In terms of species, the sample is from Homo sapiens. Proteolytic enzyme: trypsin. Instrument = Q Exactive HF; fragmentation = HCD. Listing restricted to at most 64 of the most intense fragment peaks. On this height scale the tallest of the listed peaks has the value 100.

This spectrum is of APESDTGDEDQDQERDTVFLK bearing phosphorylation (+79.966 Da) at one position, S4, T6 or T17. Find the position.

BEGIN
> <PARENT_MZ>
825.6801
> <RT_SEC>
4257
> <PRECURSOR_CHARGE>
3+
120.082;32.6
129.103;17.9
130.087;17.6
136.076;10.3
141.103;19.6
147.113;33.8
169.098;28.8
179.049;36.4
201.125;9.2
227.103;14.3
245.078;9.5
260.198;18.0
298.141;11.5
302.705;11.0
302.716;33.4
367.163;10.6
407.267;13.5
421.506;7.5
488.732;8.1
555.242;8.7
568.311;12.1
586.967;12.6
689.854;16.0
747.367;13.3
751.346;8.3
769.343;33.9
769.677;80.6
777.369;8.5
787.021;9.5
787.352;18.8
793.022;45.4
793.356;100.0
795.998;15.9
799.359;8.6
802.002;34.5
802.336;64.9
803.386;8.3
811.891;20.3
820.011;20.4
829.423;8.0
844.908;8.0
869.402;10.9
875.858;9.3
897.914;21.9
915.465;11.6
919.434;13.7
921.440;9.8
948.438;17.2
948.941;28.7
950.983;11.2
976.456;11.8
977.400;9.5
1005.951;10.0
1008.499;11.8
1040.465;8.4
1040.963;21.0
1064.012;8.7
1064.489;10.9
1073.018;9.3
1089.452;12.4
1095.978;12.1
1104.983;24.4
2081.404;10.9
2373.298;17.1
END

Modified at S4: APES(ph)DTGDEDQDQERDTVFLK. Modification at S4 explains y16²⁺ at 948.438 and y17²⁺ at 1005.951; modification at T6 does not. S4, not T17, is consistent with y13²⁺ at 811.891, y15²⁺ at 897.914 and y16²⁺ at 948.438.

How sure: 99%
Fragment matches: [(793.36, "p-H3PO4³⁺ iso1"), (802.34, "y20³⁺ iso1"), (793.02, "p-H3PO4³⁺"), (802.00, "y20³⁺"), (147.11, "y1"), (120.08, "immonium F"), (169.10, "b2"), (948.94, "y16²⁺ iso1"), (1104.98, "y19-H3PO4²⁺"), (897.91, "y15²⁺"), (820.01, "p-NH3³⁺"), (811.89, "y13²⁺"), (141.10, "a2"), (260.20, "y2"), (129.10, "y1-H2O"), (130.09, "y1-NH3"), (948.44, "y16²⁺"), (689.85, "y11²⁺"), (407.27, "y3"), (747.37, "y12²⁺"), (1089.45, "y18²⁺"), (568.31, "y9²⁺"), (298.14, "b3"), (869.40, "y14²⁺"), (367.16, "b4-H3PO4"), (1005.95, "y17²⁺"), (1040.47, "y18-H3PO4²⁺")]